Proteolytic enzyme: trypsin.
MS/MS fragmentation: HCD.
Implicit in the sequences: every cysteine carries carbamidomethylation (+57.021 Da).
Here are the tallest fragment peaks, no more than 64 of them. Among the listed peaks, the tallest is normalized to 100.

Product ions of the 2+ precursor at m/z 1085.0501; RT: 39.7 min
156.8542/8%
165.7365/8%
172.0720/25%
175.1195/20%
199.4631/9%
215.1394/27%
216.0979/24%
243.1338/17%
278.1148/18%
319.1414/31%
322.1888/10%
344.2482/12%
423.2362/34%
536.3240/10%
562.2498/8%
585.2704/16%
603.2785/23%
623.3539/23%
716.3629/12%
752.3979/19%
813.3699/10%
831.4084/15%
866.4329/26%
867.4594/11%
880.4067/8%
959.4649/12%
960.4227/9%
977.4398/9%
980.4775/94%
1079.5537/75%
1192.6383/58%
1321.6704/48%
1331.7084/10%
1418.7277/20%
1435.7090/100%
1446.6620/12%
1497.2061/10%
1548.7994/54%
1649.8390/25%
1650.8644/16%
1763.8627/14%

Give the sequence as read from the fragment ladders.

The precursor ion (m/z 1085.0501, charge 2+) has a neutral mass of 2168.086 Da.

The y ladder begins at 19.018 (water plus a proton) and is read from the C-terminus:
y1 175.1195: +156.1017 = R
y2 322.1888: +147.0693 = F
y3 423.2362: +101.0474 = T
y4 536.3240: +113.0878 = L/I
y5 623.3539: +87.0299 = S
y6 752.3979: +129.0440 = E
y7 866.4329: +114.0350 = N
y8 980.4775: +114.0446 = N
y9 1079.5537: +99.0762 = V
y10 1192.6383: +113.0846 = L/I
y11 1321.6704: +129.0321 = E
y12 1435.7090: +114.0386 = N
y13 1548.7994: +113.0904 = L/I
y14 1649.8390: +101.0396 = T
y15 1763.8627: +114.0237 = N
End of the y ladder to MH+: 405.23 = residues not identified by this step

b ladder from the N-terminus, baseline proton = 1.007:
b2 243.1338: +242.1265 = perhaps E + L/I, or K + N (order unknown)
b? 977.4398: +734.3060 = residues not identified by this step

Between the cleavages of b 243.1338 and y 1763.8627, by the precursor mass: 163.10 = Y

From these steps alone: [gap 242.1265]YNTLNELVNNESLTFR. Each L may be isoleucine.

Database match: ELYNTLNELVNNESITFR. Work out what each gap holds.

242.1265: EL, 242.127 by calculation
Calculated mass 2168.075 Da; observed 2168.086 Da.

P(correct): 0.99
Ion assignments:
175.1195 y1
215.1394 a2
216.0979 int(NT)
243.1338 b2
278.1148 int(YN)
322.1888 y2
423.2362 y3
536.3240 y4
603.2785 b5-H2O
623.3539 y5
716.3629 b6-H2O
752.3979 y6
866.4329 y7
959.4649 b8-H2O
960.4227 b8-NH3
977.4398 b8
980.4775 y8
1079.5537 y9
1192.6383 y10
1321.6704 y11
1435.7090 y12
1548.7994 y13
1649.8390 y14
1763.8627 y15